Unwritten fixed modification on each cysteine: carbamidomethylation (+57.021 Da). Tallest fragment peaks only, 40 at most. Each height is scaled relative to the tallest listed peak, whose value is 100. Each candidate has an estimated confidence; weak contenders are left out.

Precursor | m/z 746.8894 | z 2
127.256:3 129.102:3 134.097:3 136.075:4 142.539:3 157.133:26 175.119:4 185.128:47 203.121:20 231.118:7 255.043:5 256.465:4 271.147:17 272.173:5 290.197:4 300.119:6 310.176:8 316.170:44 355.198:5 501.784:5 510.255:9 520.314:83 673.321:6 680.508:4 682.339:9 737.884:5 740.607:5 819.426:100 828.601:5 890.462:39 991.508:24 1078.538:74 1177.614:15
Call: ALMVSTAPSDPLYK - 0.99
Elemental formula: C67H109N15O21S | Calculated monoisotopic mass: 1491.7643 Da | Error: -0.0 ppm | Share of listed intensity explained: 86% | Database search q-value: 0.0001 | Order not fixed by the main ion series: A1-L2, P8-D10, P11-L12, Y13-K14
Fragment matches: 129.102 -> y1-H2O, 136.075 -> Y immonium, 157.133 -> a2, 185.128 -> b2, 203.121 -> int MV-CO, 231.118 -> int MV, 300.119 -> int PSD, 310.176 -> y2, 316.170 -> b3, 510.255 -> int PSDPL, 520.314 -> y4, 673.321 -> int PSDPLY, 737.884 -> prec-H2O++, 819.426 -> y7, 890.462 -> y8, 991.508 -> y9, 1078.538 -> y10, 1177.614 -> y11

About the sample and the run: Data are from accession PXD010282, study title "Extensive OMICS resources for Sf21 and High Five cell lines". Species in the dataset: Spodoptera frugiperda and Trichoplusia ni. Experimental condition: strain: High Five; material: cells; extract: tryptic peptides, high pH reversed-phase prefractionated; method: MaxQuant Andromeda peak list, HCD FTMS. Digestion: trypsin. Processing: isotope clusters collapsed and converted to charge 1; other peaks left as measured.